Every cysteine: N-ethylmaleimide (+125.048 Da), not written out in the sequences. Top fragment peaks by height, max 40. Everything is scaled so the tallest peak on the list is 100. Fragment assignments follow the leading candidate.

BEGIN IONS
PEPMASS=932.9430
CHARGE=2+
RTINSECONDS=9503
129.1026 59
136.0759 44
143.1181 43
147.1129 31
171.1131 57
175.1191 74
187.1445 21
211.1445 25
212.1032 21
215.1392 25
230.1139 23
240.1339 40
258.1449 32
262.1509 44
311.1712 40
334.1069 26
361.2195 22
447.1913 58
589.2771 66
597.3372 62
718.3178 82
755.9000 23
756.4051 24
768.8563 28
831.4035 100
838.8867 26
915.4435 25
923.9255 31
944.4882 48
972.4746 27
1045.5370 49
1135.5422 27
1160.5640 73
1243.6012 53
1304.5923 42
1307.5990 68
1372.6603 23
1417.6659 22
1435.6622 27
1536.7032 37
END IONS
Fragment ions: 175.12 -> y1 +R | 262.15 -> y2 +S | 361.22 -> y3 +V | 589.28 -> y4 +C | 718.32 -> y5 +E | 831.40 -> y6 +L | 944.49 -> y7 +L | 1045.54 -> y8 +T | 1160.56 -> y9 +D | 1307.60 -> y10 +M[Oxidation] | 1435.66 -> y11 +Q | 1536.70 -> y12 +T | 768.86 -> y12 2+ | 171.11 -> b2 +AV | 258.14 -> b3 +S | 1243.60 -> y10-CH4SO | 838.89 -> y14-H2O 2+ | 240.13 -> b3-H2O | 311.17 -> b4-H2O | 143.12 -> a2 | 187.14 -> TL-CO internal | 212.10 -> TQ-H2O internal | 215.14 -> TL internal | 230.11 -> TQ internal
Putative peptide: AVSATQM[Oxidation]DTLLECVSR
Posterior probability: 99%
PTMs: oxidation on M7 | Formula: C76H129N21O29S2 | Theoretical neutral mass: 1863.8707 Da | Cleavages seen: 14 of 15 | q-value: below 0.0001 | Taxon: Drosophila melanogaster | Order not shown by the fragments: A1-V2

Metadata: Source species: Drosophila melanogaster. The sample: strain: S2R+; material: cells; genotype: control knockdown (lacZ dsRNA). Peptides were generated by digestion with trypsin. Mass spectrometer: Q Exactive Plus. Fragmentation method: HCD.